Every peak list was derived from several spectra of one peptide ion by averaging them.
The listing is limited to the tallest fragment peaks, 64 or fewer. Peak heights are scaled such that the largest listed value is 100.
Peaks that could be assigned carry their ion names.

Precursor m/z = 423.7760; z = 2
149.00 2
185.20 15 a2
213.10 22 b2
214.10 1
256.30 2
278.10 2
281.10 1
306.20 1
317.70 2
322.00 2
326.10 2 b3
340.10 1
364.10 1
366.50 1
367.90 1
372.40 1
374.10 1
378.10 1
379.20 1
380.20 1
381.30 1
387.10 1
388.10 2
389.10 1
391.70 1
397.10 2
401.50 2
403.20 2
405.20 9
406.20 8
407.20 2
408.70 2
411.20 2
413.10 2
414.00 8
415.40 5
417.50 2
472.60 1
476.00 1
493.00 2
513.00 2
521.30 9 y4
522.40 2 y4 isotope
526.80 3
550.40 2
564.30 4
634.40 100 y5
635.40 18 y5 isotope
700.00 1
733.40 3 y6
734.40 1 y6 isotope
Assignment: IVIFNLK
Certainty: high
Modified residues: none; Calculated mass: 845.5375 Da; Bonds covered: 3 of 6; Order not shown by the fragments: F4-K7

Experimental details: The sample derives from Schizosaccharomyces pombe. Fragmentation | CID. Fragment tolerance: 0.5 m/z.